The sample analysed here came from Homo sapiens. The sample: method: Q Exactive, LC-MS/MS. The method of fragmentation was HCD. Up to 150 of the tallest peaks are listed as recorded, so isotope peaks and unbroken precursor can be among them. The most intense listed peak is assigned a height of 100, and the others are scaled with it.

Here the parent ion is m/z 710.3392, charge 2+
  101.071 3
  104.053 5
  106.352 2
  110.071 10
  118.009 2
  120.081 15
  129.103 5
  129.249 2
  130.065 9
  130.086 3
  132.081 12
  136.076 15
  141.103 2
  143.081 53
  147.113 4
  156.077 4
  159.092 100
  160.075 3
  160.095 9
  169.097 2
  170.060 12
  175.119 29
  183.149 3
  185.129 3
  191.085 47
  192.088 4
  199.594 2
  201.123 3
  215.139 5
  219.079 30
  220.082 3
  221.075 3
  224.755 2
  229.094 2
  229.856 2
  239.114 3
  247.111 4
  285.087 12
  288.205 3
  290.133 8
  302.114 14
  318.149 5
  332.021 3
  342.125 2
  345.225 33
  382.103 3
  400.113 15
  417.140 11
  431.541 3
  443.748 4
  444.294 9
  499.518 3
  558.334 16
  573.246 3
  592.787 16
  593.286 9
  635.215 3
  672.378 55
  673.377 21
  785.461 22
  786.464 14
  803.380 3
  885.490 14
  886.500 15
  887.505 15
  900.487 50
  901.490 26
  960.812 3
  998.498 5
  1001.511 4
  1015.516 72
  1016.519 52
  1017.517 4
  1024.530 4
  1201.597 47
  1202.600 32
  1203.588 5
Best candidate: SMWDDINNVGLR, probability 99%
Modified residues: none
Chemical formula: C60H94N18O20S
Monoisotopic mass: 1418.6612 Da
Error: +1.8 ppm
Bond coverage: 10 of 11
Protein: Dehydrogenase/reductase SDR family member 1 (DHRS1, Q96LJ7)
Position in protein: 114-125
Organism: Homo sapiens
Residues the ladder does not order: S1-M2
Assigned peaks: 104.053 imm(M), 159.092 imm(W), 160.095 imm(W) iso1, 175.119 y(1), 191.085 a(2), 192.088 a(2) iso1, 219.079 b(2), 220.082 b(2) iso1, 229.094 internal NN, 288.205 y(2), 302.114 internal WD, 345.225 y(3), 417.140 internal WDD, 444.294 y(4), 558.334 y(5), 592.787 y(10)-NH3^2, 593.286 y(10)-NH3^2 iso1, 635.215 b(5), 672.378 y(6), 673.377 y(6) iso1, 785.461 y(7), 786.464 y(7) iso1, 900.487 y(8), 901.490 y(8) iso1, 998.498 y(9)-NH3, 1015.516 y(9), 1016.519 y(9) iso1, 1017.517 y(9) iso2, 1201.597 y(10), 1202.600 y(10) iso1